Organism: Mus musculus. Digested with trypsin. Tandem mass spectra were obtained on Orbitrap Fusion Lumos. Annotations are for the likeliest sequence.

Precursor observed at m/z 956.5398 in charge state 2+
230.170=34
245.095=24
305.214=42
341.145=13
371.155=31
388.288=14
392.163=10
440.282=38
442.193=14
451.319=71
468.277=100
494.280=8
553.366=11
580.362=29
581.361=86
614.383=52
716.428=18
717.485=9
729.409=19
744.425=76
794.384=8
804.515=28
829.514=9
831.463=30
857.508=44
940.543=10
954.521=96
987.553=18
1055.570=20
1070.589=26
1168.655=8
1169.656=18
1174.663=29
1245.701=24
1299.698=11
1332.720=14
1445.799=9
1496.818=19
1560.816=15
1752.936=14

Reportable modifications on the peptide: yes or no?
Yes, the following: a TMTpro tag on the N-terminus and a TMTpro tag on K10.

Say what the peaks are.
451.319 -> y1 +K(tmtpro), 614.383 -> y2 +Y, 729.409 -> y3 +D, 954.521 -> y5 +PQ, 1055.570 -> y6 +T, 1168.655 -> y7 +L, 468.277 -> b1 +(tmtpro)-Y, 581.361 -> b2 +L, 744.425 -> b3 +Y, 857.508 -> b4 +L, 940.543 -> b5-H2O, 440.282 -> a1, 553.366 -> a2, 716.428 -> a3, 829.514 -> a4, 341.145 -> int. PQD, 442.193 -> int. TPQD, 305.214 -> tag ion

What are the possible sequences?
(tmtpro)-YLYLTPQDYK(tmtpro) (near certain)

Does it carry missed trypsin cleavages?
No, none.

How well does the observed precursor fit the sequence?
That is an error of +0.6 ppm, since the calculated m/z is 956.5392.

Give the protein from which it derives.
Acetyl-CoA carboxylase 1 (Acaca, Q5SWU9), residues 1749 to 1758.